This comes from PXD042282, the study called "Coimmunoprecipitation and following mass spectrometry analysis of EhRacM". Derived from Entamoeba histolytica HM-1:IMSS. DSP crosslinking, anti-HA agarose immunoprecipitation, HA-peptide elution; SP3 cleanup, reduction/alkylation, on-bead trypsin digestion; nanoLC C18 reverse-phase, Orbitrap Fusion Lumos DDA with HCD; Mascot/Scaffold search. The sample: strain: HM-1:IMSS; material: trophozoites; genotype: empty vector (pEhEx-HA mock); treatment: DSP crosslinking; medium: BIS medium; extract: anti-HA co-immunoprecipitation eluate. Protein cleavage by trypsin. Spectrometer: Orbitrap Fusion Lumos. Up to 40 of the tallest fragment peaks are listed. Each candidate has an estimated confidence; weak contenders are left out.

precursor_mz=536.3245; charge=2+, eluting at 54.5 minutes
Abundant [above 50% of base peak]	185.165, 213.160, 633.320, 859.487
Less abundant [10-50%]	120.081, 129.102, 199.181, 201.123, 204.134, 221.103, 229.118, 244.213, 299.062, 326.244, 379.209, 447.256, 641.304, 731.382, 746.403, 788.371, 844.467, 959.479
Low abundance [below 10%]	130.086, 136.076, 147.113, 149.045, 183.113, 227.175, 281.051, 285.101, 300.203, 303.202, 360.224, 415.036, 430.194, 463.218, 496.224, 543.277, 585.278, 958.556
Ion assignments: {"147.113": "y1+", "204.134": "y2+", "303.202": "y3+", "360.224": "y4+", "447.256": "y5+", "633.320": "y7+", "746.403": "y8+", "859.487": "y9+", "958.556": "y10+", "213.160": "b2+", "326.244": "b3+", "129.102": "y1-H2O+", "130.086": "y1-NH3+", "185.165": "a2+", "199.181": "internal II-CO", "227.175": "internal II"}
What it could be:
* LVIIGESGVGK, probability 50%
* IVLIGESGVGK, probability 50%
Observed mass: 1070.634 Da